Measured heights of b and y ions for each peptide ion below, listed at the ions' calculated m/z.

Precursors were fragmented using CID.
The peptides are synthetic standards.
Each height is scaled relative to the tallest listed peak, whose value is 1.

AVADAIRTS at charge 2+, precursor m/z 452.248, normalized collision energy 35
1. 171.113;0.32 = b2
2. 207.098;0.09 = y2
3. 242.150;0.11 = b3
4. 349.203;0.06 = b7++
5. 357.177;0.12 = b4
6. 363.199;0.34 = y3
7. 367.196;0.13 = y7++
8. 399.727;0.35 = b8++
9. 416.730;0.05 = y8++
10. 428.214;0.25 = b5
11. 476.283;0.34 = y4
12. 541.298;0.21 = b6
13. 547.320;0.18 = y5
14. 662.347;0.29 = y6
15. 697.399;0.22 = b7
16. 733.384;1.00 = y7
17. 798.447;0.05 = b8

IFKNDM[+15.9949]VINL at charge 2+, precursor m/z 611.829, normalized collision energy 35
1. 246.145;0.55 = y2
2. 261.160;0.32 = b2
3. 309.666;0.05 = b5++
4. 359.229;0.03 = y3
5. 383.184;0.13 = b6++
6. 389.255;0.24 = b3
7. 432.718;0.11 = b7++
8. 481.752;0.32 = y8++
9. 489.260;1.00 = b8++
10. 503.298;0.13 = b4
11. 546.281;0.97 = b9++
12. 555.287;0.68 = y9++
13. 618.325;0.08 = b5
14. 834.403;0.32 = y7
15. 864.428;0.71 = b7
16. 962.498;1.00 = y8
17. 977.512;0.92 = b8
18. 1091.555;0.29 = b9
19. 1109.566;0.08 = y9

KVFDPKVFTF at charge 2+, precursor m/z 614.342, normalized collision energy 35
1. 228.171;0.04 = b2
2. 267.134;0.09 = y2
3. 358.211;0.02 = b6++
4. 375.239;0.06 = b3
5. 414.202;0.03 = y3
6. 481.279;0.02 = b8++
7. 490.266;0.70 = b4
8. 500.761;0.01 = y8++
9. 513.271;0.01 = y4
10. 531.803;0.20 = b9++
11. 587.319;0.04 = b5
12. 641.366;0.01 = y5
13. 715.414;0.05 = b6
14. 738.419;1.00 = y6
15. 814.482;0.12 = b7
16. 853.445;0.06 = y7
17. 961.551;0.15 = b8
18. 1000.514;0.25 = y8
19. 1062.598;0.03 = b9
20. 1099.582;0.18 = y9

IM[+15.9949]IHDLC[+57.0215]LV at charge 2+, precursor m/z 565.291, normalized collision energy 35
1. 231.170;0.11 = y2
2. 261.127;0.01 = b2
3. 374.211;0.01 = b3
4. 378.689;0.02 = y6++
5. 391.201;0.09 = y3
6. 435.231;0.02 = y7++
7. 450.209;0.61 = b7++
8. 504.285;0.01 = y4
9. 506.751;1.00 = b8++
10. 511.270;0.04 = b4
11. 626.297;0.03 = b5
12. 739.381;0.12 = b6
13. 756.371;0.02 = y6
14. 869.455;0.04 = y7
15. 899.411;0.62 = b7
16. 1012.495;0.13 = b8

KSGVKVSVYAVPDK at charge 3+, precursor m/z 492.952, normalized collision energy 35
1. 147.113;0.02 = y1
2. 186.616;0.01 = b4++
3. 300.197;0.02 = b6++
4. 346.684;0.05 = y6++
5. 359.193;0.20 = y3
6. 372.224;0.05 = b4
7. 393.248;0.02 = b8++
8. 396.219;0.01 = y7++
9. 458.261;0.09 = y4
10. 474.779;0.04 = b9++
11. 500.319;0.02 = b5
12. 510.298;0.03 = b10++
13. 529.298;0.16 = y5
14. 553.316;0.02 = y10++
15. 559.832;0.05 = b11++
16. 599.388;0.07 = b6
17. 631.361;0.07 = y12++
18. 665.872;0.08 = b13++
19. 674.877;1.00 = y13++
20. 686.420;0.02 = b7
21. 692.361;0.25 = y6
22. 785.488;0.03 = b8
23. 791.430;0.03 = y7
24. 878.462;0.05 = y8
25. 977.530;0.02 = y9

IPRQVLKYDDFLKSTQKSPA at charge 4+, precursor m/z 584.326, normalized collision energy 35
1. 187.108;0.09 = y2
2. 274.140;0.05 = y3
3. 402.235;0.01 = y4
4. 418.279;0.03 = b7++
5. 423.738;0.02 = y8++
6. 480.280;0.02 = y9++
7. 495.304;0.02 = b4
8. 496.945;0.01 = b12+++
9. 499.811;0.06 = b8++
10. 500.584;0.03 = y13+++
11. 530.293;0.04 = y5
12. 539.643;0.02 = b13+++
13. 543.282;0.03 = y14+++
14. 553.814;0.16 = y10++
15. 557.324;0.18 = b9++
16. 568.654;0.06 = b14+++
17. 594.372;0.07 = b5
18. 611.327;0.04 = y11++
19. 614.838;0.21 = b10++
20. 631.341;0.03 = y6
21. 645.023;0.03 = b16+++
22. 656.686;0.01 = y17+++
23. 668.841;0.04 = y12++
24. 687.721;0.48 = b17+++
25. 688.372;0.46 = b11++
26. 707.456;0.16 = b6
27. 708.720;0.09 = y18+++
28. 716.732;1.00 = b18+++
29. 718.373;0.11 = y7
30. 741.071;0.07 = y19+++
31. 744.914;0.26 = b12++
32. 749.083;0.02 = b19+++
33. 750.372;0.16 = y13++
34. 808.962;0.10 = b13++
35. 814.420;0.07 = y14++
36. 835.551;0.05 = b7
37. 846.468;0.03 = y8
38. 852.478;0.02 = b14++
39. 920.496;0.01 = y16++
40. 959.552;0.02 = y9
41. 967.031;0.10 = b16++

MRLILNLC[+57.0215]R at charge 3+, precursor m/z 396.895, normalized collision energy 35
1. 175.119;0.05 = y1
2. 201.120;0.01 = b3++
3. 224.620;0.14 = y3++
4. 257.662;0.21 = b4++
5. 281.642;0.55 = y4++
6. 288.149;0.04 = b2
7. 314.204;0.95 = b5++
8. 335.150;0.72 = y2
9. 338.184;0.38 = y5++
10. 371.226;0.62 = b6++
11. 401.233;0.08 = b3
12. 427.768;0.36 = b7++
13. 448.234;0.79 = y3
14. 451.268;0.03 = y7++
15. 507.783;0.03 = b8++
16. 514.317;0.93 = b4
17. 529.319;0.17 = y8++
18. 562.277;1.00 = y4
19. 627.401;0.42 = b5
20. 675.361;0.08 = y5
21. 741.444;0.16 = b6
22. 854.528;0.01 = b7

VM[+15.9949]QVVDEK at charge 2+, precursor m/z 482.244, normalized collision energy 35
1. 147.113;0.02 = y1
2. 247.111;0.32 = b2
3. 276.155;0.49 = y2
4. 375.170;0.15 = b3
5. 391.182;0.33 = y3
6. 432.710;0.40 = y7++
7. 474.238;0.41 = b4
8. 490.251;0.17 = y4
9. 573.307;0.20 = b5
10. 589.319;0.30 = y5
11. 688.333;0.52 = b6
12. 717.378;1.00 = y6
13. 817.376;0.06 = b7
14. 864.413;0.10 = y7

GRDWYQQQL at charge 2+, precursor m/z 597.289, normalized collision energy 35
1. 214.130;0.02 = b2
2. 260.160;0.07 = y2
3. 329.157;0.01 = b3
4. 388.219;0.09 = y3
5. 403.683;0.02 = b6++
6. 467.712;0.15 = b7++
7. 515.236;0.15 = b4
8. 516.278;0.12 = y4
9. 531.741;1.00 = b8++
10. 678.299;0.30 = b5
11. 679.341;0.13 = y5
12. 806.358;0.41 = b6
13. 934.417;0.26 = b7
14. 980.447;0.03 = y7
15. 1062.475;0.02 = b8

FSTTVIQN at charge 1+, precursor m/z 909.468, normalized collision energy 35
1. 261.119;0.03 = y2
2. 336.155;0.03 = b3
3. 374.203;0.44 = y3
4. 437.203;0.01 = b4
5. 473.272;0.19 = y4
6. 536.271;0.64 = b5
7. 574.320;0.12 = y5
8. 649.356;0.74 = b6
9. 675.367;0.18 = y6
10. 762.399;0.04 = y7
11. 777.414;1.00 = b7